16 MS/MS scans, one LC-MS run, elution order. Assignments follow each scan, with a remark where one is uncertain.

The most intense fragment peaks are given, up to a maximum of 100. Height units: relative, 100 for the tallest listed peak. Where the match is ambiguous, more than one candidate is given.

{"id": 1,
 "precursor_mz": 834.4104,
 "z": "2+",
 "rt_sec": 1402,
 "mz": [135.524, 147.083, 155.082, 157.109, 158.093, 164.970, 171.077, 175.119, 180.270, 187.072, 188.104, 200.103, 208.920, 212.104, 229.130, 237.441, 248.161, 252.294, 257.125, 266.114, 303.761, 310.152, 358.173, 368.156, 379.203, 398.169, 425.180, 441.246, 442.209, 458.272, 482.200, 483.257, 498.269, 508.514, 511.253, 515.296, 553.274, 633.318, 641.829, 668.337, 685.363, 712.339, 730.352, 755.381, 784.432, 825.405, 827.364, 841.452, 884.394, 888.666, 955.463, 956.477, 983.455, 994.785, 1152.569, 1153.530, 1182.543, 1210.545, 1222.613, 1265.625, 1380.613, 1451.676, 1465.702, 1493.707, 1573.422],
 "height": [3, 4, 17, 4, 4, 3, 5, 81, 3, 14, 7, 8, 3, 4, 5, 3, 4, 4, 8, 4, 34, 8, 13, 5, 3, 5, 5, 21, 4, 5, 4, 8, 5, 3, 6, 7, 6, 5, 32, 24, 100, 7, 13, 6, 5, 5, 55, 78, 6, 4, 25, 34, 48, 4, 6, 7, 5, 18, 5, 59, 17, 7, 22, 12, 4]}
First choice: GAAGEP[+15.9949]GRDGVP[+15.9949]GGP[+15.9949]GIR (likely, 75%)
Peak identities: 157.109 (y1-H2O) | 158.093 (y1-NH3) | 171.077 (P[+15.9949]G internal) | 175.119 (y1) | 187.072 (GE internal) | 200.103 (b3) | 229.130 (a4) | 257.125 (b4) | 368.156 (b5-H2O) | 398.169 (P[+15.9949]GGP[+15.9949]G internal) | 441.246 (y4-NH3) | 458.272 (y4) | 498.269 (y5-NH3) | 511.253 (P[+15.9949]GGP[+15.9949]GI internal) | 515.296 (y5) | 633.318 (y13-NH3++) | 641.829 (y13++) | 668.337 (y7-NH3) | 685.363 (y7) | 712.339 (b8) | 784.432 (y8) | 825.405 (parent-H2O++) | 827.364 (b9) | 841.452 (y9) | 884.394 (b10) | 955.463 (a11) | 956.477 (y10) | 983.455 (b11) | 1152.569 (y12-NH3) | 1153.530 (b13) | 1182.543 (a14) | 1210.545 (b14) | 1265.625 (y13-NH3) | 1380.613 (b16) | 1451.676 (y15-NH3) | 1465.702 (a17) | 1493.707 (b17)

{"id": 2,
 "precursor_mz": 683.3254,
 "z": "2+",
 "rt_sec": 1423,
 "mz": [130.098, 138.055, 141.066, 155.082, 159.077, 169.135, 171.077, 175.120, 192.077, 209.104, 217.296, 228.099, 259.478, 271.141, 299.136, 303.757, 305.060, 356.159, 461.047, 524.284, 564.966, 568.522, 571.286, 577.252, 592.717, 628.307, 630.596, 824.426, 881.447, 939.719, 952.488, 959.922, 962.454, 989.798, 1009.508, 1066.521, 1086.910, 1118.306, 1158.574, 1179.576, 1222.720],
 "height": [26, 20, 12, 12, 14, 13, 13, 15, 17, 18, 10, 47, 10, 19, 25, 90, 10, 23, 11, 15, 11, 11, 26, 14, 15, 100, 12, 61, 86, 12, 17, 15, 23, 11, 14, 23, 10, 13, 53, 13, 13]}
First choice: GEP[+15.9949]GGAGPVGPP[+15.9949]GER (likely, 70%)
Peak identities: 159.077 (a2) | 175.120 (y1) | 228.099 (P[+15.9949]GG internal) | 299.136 (P[+15.9949]GGA internal) | 356.159 (P[+15.9949]GGAG internal) | 571.286 (y5) | 628.307 (y6) | 824.426 (y8) | 881.447 (y9) | 952.488 (y10) | 1009.508 (y11) | 1066.521 (y12) | 1179.576 (y13)

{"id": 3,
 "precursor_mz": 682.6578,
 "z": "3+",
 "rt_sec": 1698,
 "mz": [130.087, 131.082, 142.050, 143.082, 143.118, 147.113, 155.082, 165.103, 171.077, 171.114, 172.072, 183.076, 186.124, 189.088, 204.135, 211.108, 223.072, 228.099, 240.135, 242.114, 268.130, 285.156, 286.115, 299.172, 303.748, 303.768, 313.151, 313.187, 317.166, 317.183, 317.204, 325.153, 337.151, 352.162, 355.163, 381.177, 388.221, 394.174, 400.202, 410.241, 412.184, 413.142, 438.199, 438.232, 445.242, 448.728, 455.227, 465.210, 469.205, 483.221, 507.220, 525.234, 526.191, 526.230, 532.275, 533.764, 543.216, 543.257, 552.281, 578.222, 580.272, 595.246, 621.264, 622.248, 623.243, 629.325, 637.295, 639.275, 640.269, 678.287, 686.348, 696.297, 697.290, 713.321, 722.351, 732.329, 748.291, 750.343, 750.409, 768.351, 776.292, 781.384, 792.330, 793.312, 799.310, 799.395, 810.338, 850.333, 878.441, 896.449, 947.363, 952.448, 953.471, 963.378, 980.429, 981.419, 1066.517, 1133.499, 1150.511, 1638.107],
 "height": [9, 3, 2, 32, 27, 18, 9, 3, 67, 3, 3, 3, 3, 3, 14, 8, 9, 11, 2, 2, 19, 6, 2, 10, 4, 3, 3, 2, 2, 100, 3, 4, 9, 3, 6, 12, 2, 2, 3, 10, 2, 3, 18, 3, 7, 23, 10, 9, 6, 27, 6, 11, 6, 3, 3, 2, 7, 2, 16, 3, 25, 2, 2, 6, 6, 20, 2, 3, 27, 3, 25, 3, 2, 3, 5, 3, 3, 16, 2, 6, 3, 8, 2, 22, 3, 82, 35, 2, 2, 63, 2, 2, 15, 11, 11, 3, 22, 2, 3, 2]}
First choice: GLP[+15.9949]GPP[+15.9949]GSNGNP[+15.9949]GPP[+15.9949]GPSGAP[+15.9949]GK (likely, 65%)
Peak identities: 130.087 (y1-NH3) | 143.082 (P[+15.9949]G-CO internal) | 143.118 (a2) | 147.113 (y1) | 155.082 (GP internal) | 171.077 (P[+15.9949]G internal) | 171.114 (b2) | 172.072 (NG internal) | 186.124 (y2-H2O) | 204.135 (y2) | 211.108 (PP[+15.9949] internal) | 228.099 (NP[+15.9949] internal) | 242.114 (GPS internal) | 268.130 (P[+15.9949]GP internal) | 286.115 (NGN internal) | 299.172 (y3-H2O) | 313.151 (PSGA internal) | 317.183 (y3) | 325.153 (GPP[+15.9949]G internal) | 355.163 (PP[+15.9949]GS internal) | 381.177 (P[+15.9949]GPP[+15.9949] internal) | 388.221 (y4) | 400.202 (y9++) | 410.241 (a5) | 412.184 (P[+15.9949]GPSG internal) | 438.199 (P[+15.9949]GPP[+15.9949]G internal) | 438.232 (b5) | 445.242 (y5) | 448.728 (y10++) | 469.205 (PP[+15.9949]GSN internal) | 483.221 (P[+15.9949]GPSGA internal) | 525.234 (P[+15.9949]GPP[+15.9949]GS internal) | 526.230 (PP[+15.9949]GSNG internal) | 532.275 (y6) | 533.764 (y12++) | 543.216 (P[+15.9949]GSNGN internal) | 629.325 (y7) | 686.348 (y8) | 781.384 (y9-H2O) | 799.395 (y9) | 878.441 (y10-H2O) | 896.449 (y10) | 953.471 (y11) | 1066.517 (y12) | 1150.511 (b13)

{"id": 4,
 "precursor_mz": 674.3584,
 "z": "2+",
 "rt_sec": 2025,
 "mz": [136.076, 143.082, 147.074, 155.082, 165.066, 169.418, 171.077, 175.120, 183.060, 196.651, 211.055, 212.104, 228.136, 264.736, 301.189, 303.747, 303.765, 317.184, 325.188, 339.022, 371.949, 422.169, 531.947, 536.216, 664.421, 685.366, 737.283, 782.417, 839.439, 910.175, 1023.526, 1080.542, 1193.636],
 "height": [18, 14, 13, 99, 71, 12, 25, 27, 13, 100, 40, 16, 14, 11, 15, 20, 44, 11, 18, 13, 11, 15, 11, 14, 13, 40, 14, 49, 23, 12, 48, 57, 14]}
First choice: GPLGP[+15.9949]AGPP[+15.9949]GGP[+15.9949]GLR (likely, 75%)
Peak identities: 143.082 (GP[+15.9949]-CO internal) | 155.082 (b2) | 171.077 (GP[+15.9949] internal) | 175.120 (y1) | 325.188 (b4) | 685.366 (y7) | 782.417 (y8) | 839.439 (y9) | 1023.526 (y11) | 1080.542 (y12) | 1193.636 (y13)

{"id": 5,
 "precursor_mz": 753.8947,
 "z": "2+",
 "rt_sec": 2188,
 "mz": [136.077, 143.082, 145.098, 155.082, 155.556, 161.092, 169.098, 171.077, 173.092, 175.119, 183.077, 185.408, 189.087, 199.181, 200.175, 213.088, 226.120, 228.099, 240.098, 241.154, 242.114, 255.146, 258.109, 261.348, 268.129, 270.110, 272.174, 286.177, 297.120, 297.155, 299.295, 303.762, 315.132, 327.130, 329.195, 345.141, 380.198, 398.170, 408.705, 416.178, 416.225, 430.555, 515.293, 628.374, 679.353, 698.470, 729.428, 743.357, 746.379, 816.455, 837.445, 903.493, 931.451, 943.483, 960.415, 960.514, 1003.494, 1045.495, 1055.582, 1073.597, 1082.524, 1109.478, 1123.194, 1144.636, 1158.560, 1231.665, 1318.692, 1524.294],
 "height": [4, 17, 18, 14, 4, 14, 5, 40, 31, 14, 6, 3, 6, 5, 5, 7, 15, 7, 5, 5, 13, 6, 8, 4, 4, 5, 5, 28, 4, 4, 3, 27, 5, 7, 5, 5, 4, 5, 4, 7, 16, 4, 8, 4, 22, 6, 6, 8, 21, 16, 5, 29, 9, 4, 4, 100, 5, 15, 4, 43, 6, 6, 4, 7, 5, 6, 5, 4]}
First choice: TSSSALGSSTIVGSPR (confident, 99%)
Share of listed intensity explained: 49%
Cleavages seen: 13 of 15
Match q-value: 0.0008
Peak identities: 161.092 (a2) | 171.077 (b2-H2O) | 175.119 (y1) | 189.087 (b2) | 242.114 (GSP internal) | 255.146 (y2-NH3) | 258.109 (b3-H2O) | 272.174 (y2) | 345.141 (b4-H2O) | 416.178 (b5-H2O) | 416.225 (y4) | 515.293 (y5) | 628.374 (y6) | 729.428 (y7) | 816.455 (y8) | 903.493 (y9) | 943.483 (y10-NH3) | 960.514 (y10) | 1055.582 (y11-H2O) | 1073.597 (y11) | 1144.636 (y12) | 1231.665 (y13) | 1318.692 (y14)

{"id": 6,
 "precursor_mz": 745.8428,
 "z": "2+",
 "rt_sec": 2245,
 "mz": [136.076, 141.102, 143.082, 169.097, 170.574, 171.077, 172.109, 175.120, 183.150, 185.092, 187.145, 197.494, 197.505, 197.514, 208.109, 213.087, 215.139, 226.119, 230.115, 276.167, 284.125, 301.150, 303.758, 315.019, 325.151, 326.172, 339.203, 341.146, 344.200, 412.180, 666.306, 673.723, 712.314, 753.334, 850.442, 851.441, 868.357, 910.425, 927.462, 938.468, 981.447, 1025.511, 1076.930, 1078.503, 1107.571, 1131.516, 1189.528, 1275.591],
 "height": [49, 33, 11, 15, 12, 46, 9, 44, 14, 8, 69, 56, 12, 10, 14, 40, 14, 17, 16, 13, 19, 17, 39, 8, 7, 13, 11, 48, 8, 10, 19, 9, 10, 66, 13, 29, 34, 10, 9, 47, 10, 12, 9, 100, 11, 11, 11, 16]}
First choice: APDQPLDSPYAC[+57.0215]R with an M+1 precursor (confident, 99%)
Share of listed intensity explained: 44%
Cleavages seen: 8 of 12
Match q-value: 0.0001
Peak identities: 136.076 (Imm-Y) | 141.102 (a2) | 169.097 (b2) | 175.120 (y1) | 284.125 (b3) | 326.172 (PLD internal) | 339.203 (QPL internal) | 341.146 (PDQ internal) | 412.180 (b4) | 666.306 (y5) | 753.334 (y6) | 868.357 (y7) | 981.447 (y8) | 1078.503 (y9) | 1189.528 (y10-NH3)

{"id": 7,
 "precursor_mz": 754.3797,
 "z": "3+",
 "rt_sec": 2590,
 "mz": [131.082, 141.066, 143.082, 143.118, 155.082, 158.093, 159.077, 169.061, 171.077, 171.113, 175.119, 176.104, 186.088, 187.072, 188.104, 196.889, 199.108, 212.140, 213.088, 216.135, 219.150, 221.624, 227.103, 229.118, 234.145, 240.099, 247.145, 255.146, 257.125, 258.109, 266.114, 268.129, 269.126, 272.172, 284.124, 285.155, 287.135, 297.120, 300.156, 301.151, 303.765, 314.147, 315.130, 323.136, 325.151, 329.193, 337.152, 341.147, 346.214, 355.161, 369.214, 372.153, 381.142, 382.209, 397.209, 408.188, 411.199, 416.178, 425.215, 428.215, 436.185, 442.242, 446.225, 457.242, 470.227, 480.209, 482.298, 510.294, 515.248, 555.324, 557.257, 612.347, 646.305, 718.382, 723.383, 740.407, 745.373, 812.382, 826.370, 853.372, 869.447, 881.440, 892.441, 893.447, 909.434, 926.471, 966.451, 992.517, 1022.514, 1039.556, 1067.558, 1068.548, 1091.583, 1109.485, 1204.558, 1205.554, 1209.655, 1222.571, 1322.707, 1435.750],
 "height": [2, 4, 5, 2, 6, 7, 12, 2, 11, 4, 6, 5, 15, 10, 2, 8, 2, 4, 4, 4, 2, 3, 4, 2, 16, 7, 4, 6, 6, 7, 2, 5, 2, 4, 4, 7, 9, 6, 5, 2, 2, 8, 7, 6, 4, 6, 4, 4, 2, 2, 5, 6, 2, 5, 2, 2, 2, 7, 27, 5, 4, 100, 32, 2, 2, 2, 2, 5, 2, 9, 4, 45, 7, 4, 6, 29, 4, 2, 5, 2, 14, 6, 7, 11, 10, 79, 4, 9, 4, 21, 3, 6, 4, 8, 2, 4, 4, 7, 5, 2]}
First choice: GAQGPP[+15.9949]GSTGP[+15.9949]P[+15.9949]GLIGEQGIP[+15.9949]GPR (likely, 70%)
Peak identities: 131.082 (TG-CO internal) | 141.066 (TG-H2O internal) | 143.082 (P[+15.9949]G-CO internal) | 143.118 (GL-CO internal) | 155.082 (GP internal) | 158.093 (y1-NH3) | 159.077 (TG internal) | 169.061 (GE-H2O internal) | 171.077 (P[+15.9949]G internal) | 171.113 (GL internal) | 175.119 (y1) | 186.088 (QG internal) | 187.072 (GE internal) | 199.108 (P[+15.9949]P[+15.9949]-CO internal) | 221.624 (y4++) | 227.103 (P[+15.9949]P[+15.9949] internal) | 240.099 (b3-NH3) | 255.146 (y2-NH3) | 257.125 (b3) | 258.109 (EQ internal) | 268.129 (GPP[+15.9949] internal) | 272.172 (y2) | 284.124 (GP[+15.9949]P[+15.9949] internal) | 297.120 (b4-NH3) | 300.156 (IGE internal) | 314.147 (b4) | 315.130 (GEQ internal) | 325.151 (GPP[+15.9949]G internal) | 329.193 (y3) | 341.147 (GP[+15.9949]P[+15.9949]G internal) | 355.161 (PP[+15.9949]GS internal) | 372.153 (GEQG internal) | 397.209 (P[+15.9949]P[+15.9949]GL internal) | 411.199 (b5) | 416.178 (P[+15.9949]GSTG internal) | 425.215 (y4-NH3) | 428.215 (IGEQ internal) | 442.242 (y4) | 510.294 (P[+15.9949]P[+15.9949]GLI internal) | 555.324 (y5) | 612.347 (y6) | 718.382 (y14++) | 723.383 (y7-NH3) | 740.407 (y7) | 826.370 (b10) | 869.447 (y8) | 926.471 (y9) | 1039.556 (y10) | 1109.485 (b13) | 1204.558 (b14-H2O) | 1205.554 (b14-NH3) | 1209.655 (y12) | 1222.571 (b14) | 1322.707 (y13) | 1435.750 (y14)

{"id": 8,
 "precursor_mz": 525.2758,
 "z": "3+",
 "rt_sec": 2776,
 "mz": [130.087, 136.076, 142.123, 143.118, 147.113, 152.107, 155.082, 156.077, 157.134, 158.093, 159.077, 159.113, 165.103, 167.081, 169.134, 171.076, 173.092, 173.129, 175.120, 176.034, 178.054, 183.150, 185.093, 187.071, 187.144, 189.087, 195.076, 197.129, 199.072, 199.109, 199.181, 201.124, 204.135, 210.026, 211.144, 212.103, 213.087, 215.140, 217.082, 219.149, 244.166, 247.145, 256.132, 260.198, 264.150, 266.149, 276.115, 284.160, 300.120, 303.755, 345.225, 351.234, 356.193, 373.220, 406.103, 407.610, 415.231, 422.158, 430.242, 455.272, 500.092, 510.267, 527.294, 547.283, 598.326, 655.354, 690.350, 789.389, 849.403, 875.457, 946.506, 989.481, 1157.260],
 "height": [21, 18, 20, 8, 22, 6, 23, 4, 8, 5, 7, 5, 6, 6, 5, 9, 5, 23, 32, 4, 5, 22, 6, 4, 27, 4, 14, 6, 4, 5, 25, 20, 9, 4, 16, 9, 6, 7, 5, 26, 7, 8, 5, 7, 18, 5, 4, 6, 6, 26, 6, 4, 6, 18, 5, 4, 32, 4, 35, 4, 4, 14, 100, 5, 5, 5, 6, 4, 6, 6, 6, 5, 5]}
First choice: LPSVGFSETGAPGPTR with an M+1 precursor (probable, 90%)
Share of listed intensity explained: 35%
Cleavages seen: 7 of 15
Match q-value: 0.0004
Peak identities: 158.093 (y1-NH3) | 175.120 (y1) | 183.150 (a2) | 211.144 (b2) | 256.132 (GPT internal) | 264.150 (y5++) | 266.149 (PSV-H2O internal) | 284.160 (PSV internal) | 356.193 (y3-NH3) | 373.220 (y3) | 430.242 (y4) | 510.267 (y5-NH3) | 527.294 (y5) | 598.326 (y6) | 655.354 (y7)

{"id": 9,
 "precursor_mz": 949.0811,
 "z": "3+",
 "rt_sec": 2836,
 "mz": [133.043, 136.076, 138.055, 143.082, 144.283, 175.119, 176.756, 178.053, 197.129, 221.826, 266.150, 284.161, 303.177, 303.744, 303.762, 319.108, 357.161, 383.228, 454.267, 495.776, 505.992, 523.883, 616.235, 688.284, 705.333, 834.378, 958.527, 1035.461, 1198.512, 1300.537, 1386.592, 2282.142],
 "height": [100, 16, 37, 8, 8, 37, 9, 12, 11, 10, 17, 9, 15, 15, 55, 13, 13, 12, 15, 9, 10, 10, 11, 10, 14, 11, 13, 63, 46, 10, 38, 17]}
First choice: SAC[+57.0215]PSVVAPVC[+57.0215]GSDASTYSNEC[+57.0215]ELQR with an M+1 precursor (probable, 90%)
Share of listed intensity explained: 64%
Cleavages seen: 8 of 25
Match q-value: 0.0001
Peak identities: 133.043 (Imm-C(cam)) | 136.076 (Imm-Y) | 175.119 (y1) | 266.150 (PSV-H2O internal) | 284.161 (PSV internal) | 303.177 (y2) | 319.108 (b3) | 357.161 (PVC[+57.0215] internal) | 383.228 (PSVV internal) | 454.267 (PSVVA internal) | 616.235 (PVC[+57.0215]GSD internal) | 705.333 (y5) | 834.378 (y6) | 1035.461 (y8) | 1198.512 (y9) | 1386.592 (y11)

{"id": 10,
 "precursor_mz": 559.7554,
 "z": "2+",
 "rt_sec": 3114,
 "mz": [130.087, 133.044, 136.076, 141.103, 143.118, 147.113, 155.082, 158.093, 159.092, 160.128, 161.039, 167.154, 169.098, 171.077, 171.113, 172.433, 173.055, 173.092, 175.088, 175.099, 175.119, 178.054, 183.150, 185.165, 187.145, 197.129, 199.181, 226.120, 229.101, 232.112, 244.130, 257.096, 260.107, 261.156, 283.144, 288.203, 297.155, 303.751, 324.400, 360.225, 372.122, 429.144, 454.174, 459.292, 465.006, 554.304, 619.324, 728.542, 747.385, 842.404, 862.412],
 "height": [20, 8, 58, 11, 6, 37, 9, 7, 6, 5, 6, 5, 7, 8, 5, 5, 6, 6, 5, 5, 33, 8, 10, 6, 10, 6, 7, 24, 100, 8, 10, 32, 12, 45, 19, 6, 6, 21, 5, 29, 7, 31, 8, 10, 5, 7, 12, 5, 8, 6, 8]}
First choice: C[+39.9949]LDGAC[+57.0215]VVNK (likely, 75%)
Peak identities: 130.087 (y1-NH3) | 133.044 (Imm-C(cam)) | 147.113 (y1) | 173.055 (DG internal) | 229.101 (a2) | 232.112 (C[+57.0215]V-CO internal) | 244.130 (y2-NH3) | 257.096 (b2) | 260.107 (C[+57.0215]V internal) | 261.156 (y2) | 360.225 (y3) | 372.122 (b3) | 429.144 (b4) | 459.292 (y4) | 619.324 (y5) | 747.385 (y7) | 862.412 (y8)

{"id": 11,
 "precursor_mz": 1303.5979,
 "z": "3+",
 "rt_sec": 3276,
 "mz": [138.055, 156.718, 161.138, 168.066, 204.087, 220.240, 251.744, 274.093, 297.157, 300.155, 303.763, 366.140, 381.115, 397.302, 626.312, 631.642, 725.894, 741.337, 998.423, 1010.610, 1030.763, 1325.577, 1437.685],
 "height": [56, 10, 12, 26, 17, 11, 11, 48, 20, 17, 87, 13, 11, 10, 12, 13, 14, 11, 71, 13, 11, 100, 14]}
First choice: GEIIEDSATQLGDQDDTQEPAQAAVPTEPC[+57.0215]DNTTYK with an M+1 precursor (possible, 55%)
Peak identities: 297.157 (PAQ internal) | 300.155 (b3) | 626.312 (y5) | 741.337 (y6) | 998.423 (y8) | 1325.577 (y11)

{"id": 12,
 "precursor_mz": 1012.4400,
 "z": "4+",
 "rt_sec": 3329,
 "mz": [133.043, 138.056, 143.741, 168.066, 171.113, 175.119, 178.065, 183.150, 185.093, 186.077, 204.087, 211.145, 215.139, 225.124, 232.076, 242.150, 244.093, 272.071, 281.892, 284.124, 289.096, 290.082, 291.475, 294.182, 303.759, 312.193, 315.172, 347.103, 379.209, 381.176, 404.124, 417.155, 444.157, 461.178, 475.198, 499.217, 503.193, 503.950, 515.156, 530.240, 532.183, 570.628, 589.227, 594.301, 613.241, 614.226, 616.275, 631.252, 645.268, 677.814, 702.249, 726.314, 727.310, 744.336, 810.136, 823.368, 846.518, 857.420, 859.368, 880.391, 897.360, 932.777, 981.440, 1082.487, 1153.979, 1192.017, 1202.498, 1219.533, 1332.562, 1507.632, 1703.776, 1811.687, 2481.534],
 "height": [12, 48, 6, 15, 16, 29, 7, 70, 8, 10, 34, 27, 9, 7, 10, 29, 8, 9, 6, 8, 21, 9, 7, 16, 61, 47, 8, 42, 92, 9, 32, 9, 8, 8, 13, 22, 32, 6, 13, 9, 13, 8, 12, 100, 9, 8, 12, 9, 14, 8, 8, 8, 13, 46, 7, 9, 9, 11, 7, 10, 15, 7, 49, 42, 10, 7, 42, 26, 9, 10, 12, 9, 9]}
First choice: IQC[+57.0215]QDVLEC[+57.0215]ADPITPPGEC[+57.0215]C[+57.0215]PVC[+57.0215]QHTTGGGN[+0.9840]TNFGR (probable, 90%) / IQC[+57.0215]QDVLEC[+57.0215]ADPITPPGEC[+57.0215]C[+57.0215]PVC[+57.0215]QHTTGGGNTN[+0.9840]FGR (unlikely, 5%)
Share of listed intensity explained: 66%
Cleavages seen: 16 of 35
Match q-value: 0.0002
Peak identities, assuming the first: 133.043 (Imm-C(cam)) | 175.119 (y1) | 183.150 (PI-CO internal) | 211.145 (PI internal) | 215.139 (IT internal) | 225.124 (b2-NH3) | 232.076 (C[+57.0215]A internal) | 242.150 (b2) | 244.093 (QD internal) | 272.071 (EC[+57.0215]-H2O internal) | 284.124 (ADP internal) | 289.096 (QC[+57.0215] internal) | 290.082 (EC[+57.0215] internal) | 294.182 (PIT-H2O internal) | 312.193 (PIT internal) | 347.103 (C[+57.0215]AD internal) | 379.209 (y3) | 381.176 (PPGE internal) | 404.124 (C[+57.0215]QD internal) | 417.155 (QC[+57.0215]Q internal) | 444.157 (C[+57.0215]ADP internal) | 503.193 (C[+57.0215]QDV internal) | 530.240 (b4) | 532.183 (QC[+57.0215]QD internal) | 594.301 (y5) | 645.268 (b5) | 727.310 (b6-NH3) | 744.336 (b6) | 823.368 (y8) | 857.420 (b7) | 880.391 (y9) | 981.440 (y10) | 1082.487 (y11) | 1153.979 (y21++) | 1202.498 (y22++) | 1332.562 (b11) | 1507.632 (y14)

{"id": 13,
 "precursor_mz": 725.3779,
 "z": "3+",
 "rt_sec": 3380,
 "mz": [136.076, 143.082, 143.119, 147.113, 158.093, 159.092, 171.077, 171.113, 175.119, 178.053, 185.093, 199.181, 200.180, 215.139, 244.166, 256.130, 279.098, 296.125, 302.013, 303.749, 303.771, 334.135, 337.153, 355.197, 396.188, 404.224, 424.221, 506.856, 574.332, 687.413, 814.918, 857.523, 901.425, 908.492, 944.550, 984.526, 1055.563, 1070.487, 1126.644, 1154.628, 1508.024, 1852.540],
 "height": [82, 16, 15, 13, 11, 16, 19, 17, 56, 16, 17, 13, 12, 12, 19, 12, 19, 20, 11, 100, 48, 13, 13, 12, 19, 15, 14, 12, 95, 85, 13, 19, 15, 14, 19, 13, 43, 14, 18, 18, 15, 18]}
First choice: unknown

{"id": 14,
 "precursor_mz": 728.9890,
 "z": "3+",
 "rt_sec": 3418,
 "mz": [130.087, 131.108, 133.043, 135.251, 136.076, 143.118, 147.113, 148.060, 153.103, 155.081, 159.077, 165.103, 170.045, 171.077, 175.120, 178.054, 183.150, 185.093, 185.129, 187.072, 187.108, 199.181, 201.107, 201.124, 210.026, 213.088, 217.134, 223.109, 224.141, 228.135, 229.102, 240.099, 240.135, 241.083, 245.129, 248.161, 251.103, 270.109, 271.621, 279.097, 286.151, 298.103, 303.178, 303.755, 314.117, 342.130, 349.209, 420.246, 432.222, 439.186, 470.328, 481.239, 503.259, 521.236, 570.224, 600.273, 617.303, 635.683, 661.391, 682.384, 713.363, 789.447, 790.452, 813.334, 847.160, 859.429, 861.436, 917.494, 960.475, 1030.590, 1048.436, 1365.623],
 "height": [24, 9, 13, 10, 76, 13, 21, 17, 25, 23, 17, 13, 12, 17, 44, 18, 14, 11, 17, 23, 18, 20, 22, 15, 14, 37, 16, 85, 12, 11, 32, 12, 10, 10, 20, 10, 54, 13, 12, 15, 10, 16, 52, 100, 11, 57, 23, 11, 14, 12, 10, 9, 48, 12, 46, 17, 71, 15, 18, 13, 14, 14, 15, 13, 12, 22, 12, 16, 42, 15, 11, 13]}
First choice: SYPMPDEPFC[+57.0215]TELNAEQR with an M+1 precursor (probable, 90%)
Share of listed intensity explained: 42%
Cleavages seen: 8 of 17
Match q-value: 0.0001
Peak identities: 133.043 (Imm-C(cam)) | 136.076 (Imm-Y) | 175.120 (y1) | 223.109 (a2) | 251.103 (b2) | 286.151 (y2-NH3) | 303.178 (y2) | 342.130 (PDE internal) | 432.222 (y3) | 439.186 (PDEP internal) | 503.259 (y4) | 570.224 (PMPDE internal) | 600.273 (y5-NH3) | 617.303 (y5) | 713.363 (y6-NH3) | 859.429 (y7) | 960.475 (y8)

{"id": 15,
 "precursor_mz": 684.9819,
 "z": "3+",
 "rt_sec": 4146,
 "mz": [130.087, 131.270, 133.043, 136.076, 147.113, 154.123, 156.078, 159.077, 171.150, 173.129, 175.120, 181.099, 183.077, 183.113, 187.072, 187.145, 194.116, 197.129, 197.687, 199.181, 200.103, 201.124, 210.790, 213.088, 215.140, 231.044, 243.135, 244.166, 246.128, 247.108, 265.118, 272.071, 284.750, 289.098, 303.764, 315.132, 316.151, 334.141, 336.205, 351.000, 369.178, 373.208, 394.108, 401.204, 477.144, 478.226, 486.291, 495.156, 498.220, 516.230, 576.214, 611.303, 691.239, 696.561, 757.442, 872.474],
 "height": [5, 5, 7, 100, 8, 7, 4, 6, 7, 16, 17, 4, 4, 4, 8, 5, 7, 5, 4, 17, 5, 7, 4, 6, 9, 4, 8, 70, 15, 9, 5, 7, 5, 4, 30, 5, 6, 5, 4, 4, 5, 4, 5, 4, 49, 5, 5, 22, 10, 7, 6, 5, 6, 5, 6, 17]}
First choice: C[+39.9949]SYTVDAQC[+57.0215]IDGTIEIPK (possible, 40%)
Peak identities: 130.087 (y1-NH3) | 133.043 (Imm-C(cam)) | 136.076 (Imm-Y) | 147.113 (y1) | 159.077 (GT internal) | 173.129 (TV-CO internal) | 183.113 (TV-H2O internal) | 187.072 (DA internal) | 187.145 (TI-CO internal) | 197.129 (TI-H2O internal) | 200.103 (AQ internal) | 201.124 (TV internal) | 215.140 (TI internal) | 231.044 (b2) | 243.135 (IE internal) | 244.166 (y2) | 247.108 (YT-H2O internal) | 265.118 (YT internal) | 289.098 (QC[+57.0215] internal) | 315.132 (DAQ internal) | 316.151 (TVD internal) | 394.108 (b3) | 401.204 (GTIE internal) | 477.144 (b4-H2O) | 486.291 (y4) | 495.156 (b4) | 576.214 (b5-H2O) | 691.239 (b6-H2O) | 757.442 (y7) | 872.474 (y8)

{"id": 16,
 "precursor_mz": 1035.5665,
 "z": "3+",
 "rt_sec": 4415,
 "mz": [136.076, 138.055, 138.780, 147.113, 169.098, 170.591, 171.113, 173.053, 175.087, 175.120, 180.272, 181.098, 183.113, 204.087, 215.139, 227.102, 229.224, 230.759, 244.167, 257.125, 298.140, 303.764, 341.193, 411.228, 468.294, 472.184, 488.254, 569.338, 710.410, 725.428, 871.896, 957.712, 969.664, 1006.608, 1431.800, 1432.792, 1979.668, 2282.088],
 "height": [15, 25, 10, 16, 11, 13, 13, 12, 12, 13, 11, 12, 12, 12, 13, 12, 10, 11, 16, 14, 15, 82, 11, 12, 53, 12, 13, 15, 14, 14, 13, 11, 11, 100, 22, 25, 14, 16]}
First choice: VGGGSVPLEASVLVTIEPASSM[+15.9949]PALGVTPPVR with an M+1 precursor (unlikely, 35%) / VGGGSVP[+15.9949]LEASVLVTIEPASSMPALGVTPPVR with an M+1 precursor (unlikely, 10%) / VGGGSVPLEASVLVTIEP[+15.9949]ASSMPALGVTPPVR with an M+1 precursor (unlikely, 10%)
Peak identities, assuming the first: 175.120 (y1) | 298.140 (EPA internal) | 411.228 (PLEA internal) | 468.294 (y4) | 569.338 (y5) | 725.428 (y7) | 1006.608 (y10) | 1431.800 (y15-CH4SO) | 1432.792 (y15-CH4SO 13C)

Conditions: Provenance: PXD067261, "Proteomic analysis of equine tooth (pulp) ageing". Sample origin: Equus caballus. Label-free proteomics of horse cheek tooth dental pulp to characterise protein changes with ageing and dental disease. Teeth came from mature adult, old healthy and diseased (apical infection) horses, with old healthy teeth as age-matched controls for disease. Conditions of this sample: material: dental pulp of cheek tooth; extract: guanidine hydrochloride extract. Digested with trypsin. The spectra were recorded on Q Exactive HF.